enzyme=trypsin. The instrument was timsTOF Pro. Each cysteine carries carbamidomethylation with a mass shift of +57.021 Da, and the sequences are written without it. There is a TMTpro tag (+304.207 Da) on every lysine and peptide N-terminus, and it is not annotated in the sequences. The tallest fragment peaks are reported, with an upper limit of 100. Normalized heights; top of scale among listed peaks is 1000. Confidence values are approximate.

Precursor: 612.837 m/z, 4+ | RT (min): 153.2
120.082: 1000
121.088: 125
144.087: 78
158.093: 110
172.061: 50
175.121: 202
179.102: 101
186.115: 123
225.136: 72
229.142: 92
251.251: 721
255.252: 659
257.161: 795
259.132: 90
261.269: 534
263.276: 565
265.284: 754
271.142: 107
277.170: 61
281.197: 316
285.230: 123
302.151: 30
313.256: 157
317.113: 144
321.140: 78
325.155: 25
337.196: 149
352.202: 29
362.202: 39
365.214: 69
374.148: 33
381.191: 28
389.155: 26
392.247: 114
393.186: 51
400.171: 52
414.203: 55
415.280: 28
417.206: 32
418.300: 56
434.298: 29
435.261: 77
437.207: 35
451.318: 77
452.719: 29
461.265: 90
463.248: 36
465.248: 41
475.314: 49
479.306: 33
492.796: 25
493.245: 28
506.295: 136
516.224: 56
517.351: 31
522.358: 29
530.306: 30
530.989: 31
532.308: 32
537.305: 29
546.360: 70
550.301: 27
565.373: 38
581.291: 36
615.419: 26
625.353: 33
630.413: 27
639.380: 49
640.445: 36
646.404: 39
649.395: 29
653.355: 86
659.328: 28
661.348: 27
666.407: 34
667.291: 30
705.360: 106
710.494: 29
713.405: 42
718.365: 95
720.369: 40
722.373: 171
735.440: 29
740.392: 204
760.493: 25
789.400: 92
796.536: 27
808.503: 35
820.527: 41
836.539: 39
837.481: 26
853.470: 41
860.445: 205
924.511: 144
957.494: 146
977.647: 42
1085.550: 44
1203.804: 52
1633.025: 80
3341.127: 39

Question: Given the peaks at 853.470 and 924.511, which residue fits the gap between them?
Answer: Peak-to-peak difference 71.041; matches alanine (A), residue mass 71.037.

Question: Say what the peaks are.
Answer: 120.082 -> imm. F | 158.093 -> y1-NH3 | 175.121 -> y1 | 257.161 -> y2-NH3 | 271.142 -> internal NVG | 374.148 -> internal AGMN | 392.247 -> b1 | 506.295 -> b2 | 530.306 -> y5 | 625.353 -> a3 | 653.355 -> b3 | 661.348 -> y6 | 718.365 -> y7 | 722.373 -> b4-H2O | 740.392 -> b4 | 789.400 -> y8 | 853.470 -> b5 | 860.445 -> y9 | 924.511 -> b6 | 957.494 -> y10 | 1085.550 -> y12

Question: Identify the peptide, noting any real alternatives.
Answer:
1) SNFSLAILNVGAPAAGMNAAVR [99%]